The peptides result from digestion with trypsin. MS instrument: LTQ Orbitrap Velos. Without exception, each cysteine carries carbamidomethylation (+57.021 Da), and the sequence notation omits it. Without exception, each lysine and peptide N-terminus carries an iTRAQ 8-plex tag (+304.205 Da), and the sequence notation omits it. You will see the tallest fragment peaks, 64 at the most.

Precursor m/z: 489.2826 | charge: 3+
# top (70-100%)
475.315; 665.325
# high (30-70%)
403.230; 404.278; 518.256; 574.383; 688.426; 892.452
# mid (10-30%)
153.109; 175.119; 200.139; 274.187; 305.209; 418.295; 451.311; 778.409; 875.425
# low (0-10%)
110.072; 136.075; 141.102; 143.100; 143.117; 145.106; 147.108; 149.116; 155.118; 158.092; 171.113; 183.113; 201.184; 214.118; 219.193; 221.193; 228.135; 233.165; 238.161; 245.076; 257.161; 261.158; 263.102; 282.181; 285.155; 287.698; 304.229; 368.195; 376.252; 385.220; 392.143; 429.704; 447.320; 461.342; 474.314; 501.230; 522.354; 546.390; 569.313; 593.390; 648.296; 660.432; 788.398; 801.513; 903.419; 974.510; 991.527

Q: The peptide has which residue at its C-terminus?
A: Arginine, R.

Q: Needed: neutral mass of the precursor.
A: (m/z − 1.00728) × 3 = 1464.826 Da.

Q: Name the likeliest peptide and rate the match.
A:
* VAVNIFDEVR (0.99)

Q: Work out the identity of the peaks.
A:
int AV-CO 143.12
y1-NH3+ 158.09
int AV 171.11
y1+ 175.12
int NI-CO 200.14
int VN 214.12
int NI 228.14
int IF-CO 233.17
int DE 245.08
y2-NH3+ 257.16
int IF 261.16
int FD 263.10
y2+ 274.19
int AVN 285.16
y3-H2O+ 385.22
int FDE 392.14
y3+ 403.23
b1+ 404.28
a2+ 447.32
b2+ 475.32
y4-NH3+ 501.23
y4+ 518.26
a3+ 546.39
b3+ 574.38
y5-NH3+ 648.30
a4+ 660.43
y5+ 665.33
b4+ 688.43
y6+ 778.41
b5+ 801.51
y7-NH3+ 875.43
y7+ 892.45
y8+ 991.53

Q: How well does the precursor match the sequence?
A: Theoretical m/z = 489.2821, thus error = +1.1 ppm.

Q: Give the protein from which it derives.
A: C2 domain-containing protein (PTTT1_LOCUS25733, A0A8J9SN20), residues 24 to 33.

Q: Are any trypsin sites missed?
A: Missed sites: 0.

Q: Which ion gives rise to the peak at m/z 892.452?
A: The ion at m/z 892.452 is y7+, corresponding to the last 7 residues (NIFDEVR), charge 1+.